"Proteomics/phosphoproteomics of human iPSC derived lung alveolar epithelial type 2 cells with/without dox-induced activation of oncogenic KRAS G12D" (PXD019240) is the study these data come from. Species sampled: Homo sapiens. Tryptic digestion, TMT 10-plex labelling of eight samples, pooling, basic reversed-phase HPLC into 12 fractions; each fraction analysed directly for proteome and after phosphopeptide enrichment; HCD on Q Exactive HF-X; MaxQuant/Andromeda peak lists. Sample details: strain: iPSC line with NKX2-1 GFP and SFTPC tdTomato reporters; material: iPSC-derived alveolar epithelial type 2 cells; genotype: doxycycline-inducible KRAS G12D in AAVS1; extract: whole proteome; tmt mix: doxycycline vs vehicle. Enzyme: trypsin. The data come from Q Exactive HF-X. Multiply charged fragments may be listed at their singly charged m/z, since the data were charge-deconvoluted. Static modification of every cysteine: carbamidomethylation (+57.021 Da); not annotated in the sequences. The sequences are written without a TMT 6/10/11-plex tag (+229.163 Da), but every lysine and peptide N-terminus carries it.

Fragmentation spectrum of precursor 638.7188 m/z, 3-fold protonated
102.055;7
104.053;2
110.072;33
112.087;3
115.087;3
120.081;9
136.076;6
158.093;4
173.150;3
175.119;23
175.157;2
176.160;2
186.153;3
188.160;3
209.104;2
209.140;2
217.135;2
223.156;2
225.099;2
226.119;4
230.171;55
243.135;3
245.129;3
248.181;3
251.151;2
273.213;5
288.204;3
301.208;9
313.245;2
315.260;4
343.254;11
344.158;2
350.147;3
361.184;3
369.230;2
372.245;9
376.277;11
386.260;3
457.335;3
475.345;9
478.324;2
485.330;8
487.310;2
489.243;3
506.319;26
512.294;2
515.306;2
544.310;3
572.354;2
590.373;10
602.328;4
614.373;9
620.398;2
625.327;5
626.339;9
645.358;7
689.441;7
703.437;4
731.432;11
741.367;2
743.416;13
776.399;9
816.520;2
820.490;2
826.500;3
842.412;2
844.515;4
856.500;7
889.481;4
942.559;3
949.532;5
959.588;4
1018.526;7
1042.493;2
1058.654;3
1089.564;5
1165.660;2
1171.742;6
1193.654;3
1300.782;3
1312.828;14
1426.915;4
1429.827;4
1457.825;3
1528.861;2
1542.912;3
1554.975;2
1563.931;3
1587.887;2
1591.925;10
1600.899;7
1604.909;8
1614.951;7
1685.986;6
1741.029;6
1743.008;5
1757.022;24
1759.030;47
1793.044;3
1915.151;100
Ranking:
  AALEELVKLQGER: almost certain, 99%
Modifications: only the fixed ones
Chemical formula: C79[13C]8H150N20[15N]2O25
Monoisotopic mass: 1913.1352 Da
Explained intensity: 28%
Source protein: Histidine--tRNA ligase, cytoplasmic (HARS1, P12081)
Location: 5-17
Residues whose order the peaks leave open: G11-E12
Identified fragments:
- 175.12: y1
- 361.18: y3
- 489.24: y4
- 602.33: y5
- 959.59: y6
- 1058.65: y7
- 1171.74: y8
- 1300.78: y9
- 1429.83: y10
- 1542.91: y11
- 301.21: b1
- 372.25: b2
- 485.33: b3
- 614.37: b4
- 743.42: b5
- 856.50: b6
- 1312.83: b8
- 158.09: y1-NH3
- 344.16: y3-NH3
- 942.56: y6-NH3
- 273.21: a1
- 457.34: a3
- 102.06: imm(E)
- 112.09: imm(R-NH3)
- 230.17: intact tag